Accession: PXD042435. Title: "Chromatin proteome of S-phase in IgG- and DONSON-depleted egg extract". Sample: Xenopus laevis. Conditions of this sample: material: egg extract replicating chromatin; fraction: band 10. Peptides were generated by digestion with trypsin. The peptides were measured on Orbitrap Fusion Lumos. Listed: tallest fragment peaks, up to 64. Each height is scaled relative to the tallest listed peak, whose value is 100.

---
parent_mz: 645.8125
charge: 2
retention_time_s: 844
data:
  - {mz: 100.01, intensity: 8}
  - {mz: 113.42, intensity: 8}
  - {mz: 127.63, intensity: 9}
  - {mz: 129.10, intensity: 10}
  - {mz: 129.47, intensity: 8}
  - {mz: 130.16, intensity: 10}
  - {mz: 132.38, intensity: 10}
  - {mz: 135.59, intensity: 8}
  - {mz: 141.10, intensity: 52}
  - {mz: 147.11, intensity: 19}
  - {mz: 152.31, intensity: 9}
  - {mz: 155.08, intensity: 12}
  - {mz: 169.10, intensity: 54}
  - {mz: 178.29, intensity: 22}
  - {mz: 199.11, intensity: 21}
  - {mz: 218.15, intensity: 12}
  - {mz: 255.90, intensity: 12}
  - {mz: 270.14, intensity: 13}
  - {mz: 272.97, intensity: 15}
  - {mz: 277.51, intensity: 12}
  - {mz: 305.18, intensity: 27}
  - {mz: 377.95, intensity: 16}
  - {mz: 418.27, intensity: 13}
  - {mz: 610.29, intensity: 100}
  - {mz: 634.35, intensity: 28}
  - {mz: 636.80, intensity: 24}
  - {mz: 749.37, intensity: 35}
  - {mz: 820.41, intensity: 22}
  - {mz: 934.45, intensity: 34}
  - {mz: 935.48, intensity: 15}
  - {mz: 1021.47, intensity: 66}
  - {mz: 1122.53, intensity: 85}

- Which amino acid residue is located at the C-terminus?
  Lysine, i.e. K.

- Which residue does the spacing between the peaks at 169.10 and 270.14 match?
  Delta = 101.04; match: threonine (T) (residue mass 101.05).

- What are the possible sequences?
  APTSNADSELSAK
Confidence: confident, 99%
Next best: none

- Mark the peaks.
  147.11  y1
218.15  y2
305.18  y3
749.37  y7
820.41  y8
934.45  y9
1021.47  y10
1122.53  y11
610.29  y12++
169.10  b2
270.14  b3
129.10  y1-H2O
141.10  a2
636.80  parent-H2O++
199.11  int. PT

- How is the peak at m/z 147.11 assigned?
  m/z 147.11, ion y1, the last residue (K), charge 1+.

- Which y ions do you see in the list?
  y1, y2, y3, y7, y8, y9, y10, y11 and y12.

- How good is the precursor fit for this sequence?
  Theory gives m/z 645.8122; the error is then +0.4 ppm.

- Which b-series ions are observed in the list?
  b2 and b3.